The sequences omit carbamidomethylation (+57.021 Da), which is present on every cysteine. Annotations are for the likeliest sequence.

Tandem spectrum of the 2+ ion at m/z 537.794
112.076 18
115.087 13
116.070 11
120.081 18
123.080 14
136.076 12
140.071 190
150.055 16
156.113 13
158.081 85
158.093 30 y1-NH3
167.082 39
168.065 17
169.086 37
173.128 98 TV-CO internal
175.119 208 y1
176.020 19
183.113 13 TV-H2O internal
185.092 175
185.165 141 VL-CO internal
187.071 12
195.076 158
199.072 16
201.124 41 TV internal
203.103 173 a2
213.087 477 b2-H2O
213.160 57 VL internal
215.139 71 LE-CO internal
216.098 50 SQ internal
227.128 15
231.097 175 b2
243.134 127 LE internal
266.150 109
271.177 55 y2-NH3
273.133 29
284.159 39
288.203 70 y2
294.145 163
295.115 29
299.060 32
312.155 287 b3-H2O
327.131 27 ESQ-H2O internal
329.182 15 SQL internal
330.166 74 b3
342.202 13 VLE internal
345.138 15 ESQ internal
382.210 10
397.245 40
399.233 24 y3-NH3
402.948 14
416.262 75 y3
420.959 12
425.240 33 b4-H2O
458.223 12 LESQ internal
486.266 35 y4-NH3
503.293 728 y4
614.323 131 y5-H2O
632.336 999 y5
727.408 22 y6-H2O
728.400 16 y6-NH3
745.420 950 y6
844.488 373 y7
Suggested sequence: Q(deam)TVLESQLR (firm)
Modifications: deamidation on Q1; Explained intensity: 81%; Bonds covered: 7 of 8; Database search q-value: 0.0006

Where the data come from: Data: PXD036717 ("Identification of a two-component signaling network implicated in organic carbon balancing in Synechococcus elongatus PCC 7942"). Organism: Synechococcus elongatus PCC 7942 = FACHB-805. The study looks for two-component signaling proteins in Synechococcus elongatus PCC 7942 that may sense sugar or energy status, using a strain engineered to export sucrose (CscB-SPS). Proximity labeling with APEX2 fused to RpaA, CikB, ManS or NblS mapped the protein interactors of each factor against the parent strain without the fusion. The runs here are combined search outputs for each bait-versus-control comparison. Sample conditions: strain: PCC 7942; material: cells; genotype: sucrose export strain (CscB-SPS); extract: streptavidin-enriched biotinylated proteins; comparison: ManS-APEX2 bait versus parent strain without fusion. Digestion protease: trypsin. The peptides were measured on Q Exactive. Fragments with a clear isotope pattern were recalculated as singly charged ions.